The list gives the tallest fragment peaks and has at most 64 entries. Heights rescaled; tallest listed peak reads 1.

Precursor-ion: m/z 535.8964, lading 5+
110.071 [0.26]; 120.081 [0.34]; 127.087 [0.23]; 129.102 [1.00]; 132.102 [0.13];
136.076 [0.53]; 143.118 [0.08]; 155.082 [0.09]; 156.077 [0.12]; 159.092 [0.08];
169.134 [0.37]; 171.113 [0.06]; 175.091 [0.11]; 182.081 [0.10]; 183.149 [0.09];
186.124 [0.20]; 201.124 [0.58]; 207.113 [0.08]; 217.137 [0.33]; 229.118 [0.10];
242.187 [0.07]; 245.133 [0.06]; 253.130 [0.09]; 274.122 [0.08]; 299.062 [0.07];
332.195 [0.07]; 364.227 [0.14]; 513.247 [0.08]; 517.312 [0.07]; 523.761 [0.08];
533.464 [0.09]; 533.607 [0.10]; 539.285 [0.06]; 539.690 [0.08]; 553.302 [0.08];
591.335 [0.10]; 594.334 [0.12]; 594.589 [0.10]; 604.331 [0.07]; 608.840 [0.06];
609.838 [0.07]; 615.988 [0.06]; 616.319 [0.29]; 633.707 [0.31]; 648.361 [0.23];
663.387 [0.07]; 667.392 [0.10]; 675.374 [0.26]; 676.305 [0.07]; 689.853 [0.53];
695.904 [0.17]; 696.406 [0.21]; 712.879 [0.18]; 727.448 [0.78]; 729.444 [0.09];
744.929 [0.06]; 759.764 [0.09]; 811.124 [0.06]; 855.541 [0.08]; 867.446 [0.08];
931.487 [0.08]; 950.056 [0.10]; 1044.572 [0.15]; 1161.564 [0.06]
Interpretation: IMGPNYTPGKKEDLYLKPIQRTI
Confidence: 90%
Other candidates: -
Chemical formula: C122H199N31O34S | Calculated mass: 2674.4516 Da | Precursor mass error: -2.2 ppm | Intensity explained: 30% | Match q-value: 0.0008 | Source protein: Elongation factor 2 (EEF2, P13639) | Location: 429-451 | Order taken from the database: I1-M2, G3-P4, P8-K11, E12-L16, P18-I19, Q20-T22
Marked peaks: y1 = 132.102, Imm-Y = 136.076, y3-H2O²⁺ = 186.124, a2 = 217.137, b2 = 245.133, y6²⁺ = 364.227, b5 = 513.247, y4 = 517.312, y16³⁺ = 633.707, y17³⁺ = 667.392, b6 = 676.305, y6 = 727.448, y12²⁺ = 744.929, y19³⁺ = 759.764, y21³⁺ = 811.124, y7 = 855.541, y16²⁺ = 950.056

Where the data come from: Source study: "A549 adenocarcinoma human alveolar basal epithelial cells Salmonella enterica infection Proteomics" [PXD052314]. The study's record names Escherichia coli and Homo sapiens. The study asks whether proteasome-derived peptides act as antimicrobial defense peptides and how proteasome composition changes during bacterial infection. A549 lung epithelial cells were infected with Salmonella enterica for 1 or 4 hours in triplicate and analysed by whole-cell shotgun proteomics, peptidomics of proteasome-derived peptides (MAPP) and proteasome pull-down proteomics. Sample details: strain: A549; material: cells. No protease digestion was performed before the peptides were measured. Fragment spectra were generated by HCD and measured on Orbitrap Exploris 480.